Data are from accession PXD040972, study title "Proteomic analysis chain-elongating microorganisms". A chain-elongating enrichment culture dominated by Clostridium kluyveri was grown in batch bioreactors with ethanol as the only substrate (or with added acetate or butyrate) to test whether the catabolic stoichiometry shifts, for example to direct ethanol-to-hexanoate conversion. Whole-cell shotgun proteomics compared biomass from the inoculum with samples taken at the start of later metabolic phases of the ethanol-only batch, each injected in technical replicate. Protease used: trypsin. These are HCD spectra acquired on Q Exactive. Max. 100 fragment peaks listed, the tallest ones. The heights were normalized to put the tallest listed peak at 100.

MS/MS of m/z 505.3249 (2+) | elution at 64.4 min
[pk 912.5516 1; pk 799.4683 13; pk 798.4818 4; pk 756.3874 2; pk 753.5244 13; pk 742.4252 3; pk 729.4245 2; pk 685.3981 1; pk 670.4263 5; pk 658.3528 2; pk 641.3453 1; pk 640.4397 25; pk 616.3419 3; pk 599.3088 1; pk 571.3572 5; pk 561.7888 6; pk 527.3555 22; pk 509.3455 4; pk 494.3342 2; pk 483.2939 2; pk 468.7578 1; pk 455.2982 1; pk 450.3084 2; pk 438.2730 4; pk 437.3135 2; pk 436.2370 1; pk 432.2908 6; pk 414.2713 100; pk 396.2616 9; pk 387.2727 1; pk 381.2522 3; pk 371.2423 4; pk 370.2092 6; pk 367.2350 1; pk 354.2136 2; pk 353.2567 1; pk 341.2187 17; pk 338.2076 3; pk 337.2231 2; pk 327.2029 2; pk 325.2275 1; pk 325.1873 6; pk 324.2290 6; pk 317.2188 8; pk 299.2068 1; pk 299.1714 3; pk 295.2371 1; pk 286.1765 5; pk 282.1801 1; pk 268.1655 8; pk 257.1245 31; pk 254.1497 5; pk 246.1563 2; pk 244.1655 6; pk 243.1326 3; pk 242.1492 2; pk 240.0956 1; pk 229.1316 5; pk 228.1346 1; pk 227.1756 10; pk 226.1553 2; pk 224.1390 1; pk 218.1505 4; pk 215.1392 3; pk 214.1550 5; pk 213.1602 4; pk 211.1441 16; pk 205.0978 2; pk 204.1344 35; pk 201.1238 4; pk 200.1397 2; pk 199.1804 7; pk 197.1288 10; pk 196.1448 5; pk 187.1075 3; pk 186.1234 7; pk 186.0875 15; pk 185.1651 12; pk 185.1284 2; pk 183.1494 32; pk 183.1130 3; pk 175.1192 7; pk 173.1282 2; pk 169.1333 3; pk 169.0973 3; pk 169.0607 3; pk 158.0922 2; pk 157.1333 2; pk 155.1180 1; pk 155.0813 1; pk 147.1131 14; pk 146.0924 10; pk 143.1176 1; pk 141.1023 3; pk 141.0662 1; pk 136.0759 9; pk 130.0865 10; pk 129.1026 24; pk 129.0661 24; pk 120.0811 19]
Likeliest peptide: AGQILLPLGK, probability 99%
Modified residues: none; Precursor mass error: +2.1 ppm; Share of listed intensity explained: 64%; Cleavages seen: 8 of 9; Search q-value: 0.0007; Order not shown by the fragments: A1-G2
Explained peaks: {"129.07": "b2", "129.10": "y1-H2O", "130.09": "y1-NH3", "147.11": "y1", "158.09": "GQ-CO internal", "183.15": "LP-CO internal", "186.09": "GQ internal", "186.12": "y2-H2O", "187.11": "y2-NH3", "199.18": "IL-CO internal", "204.13": "y2", "211.14": "LP internal", "214.16": "QI-CO internal", "227.18": "IL internal", "229.13": "a3", "240.10": "b3-NH3", "242.15": "QI internal", "257.12": "b3", "268.17": "PLG internal", "299.17": "GQI internal", "299.21": "y3-H2O", "317.22": "y3", "324.23": "LLP internal", "370.21": "b4", "381.25": "LPLG internal", "396.26": "y4-H2O", "414.27": "y4", "437.31": "ILLP internal", "455.30": "a5", "483.29": "b5", "527.36": "y5", "640.44": "y6", "753.52": "y7"}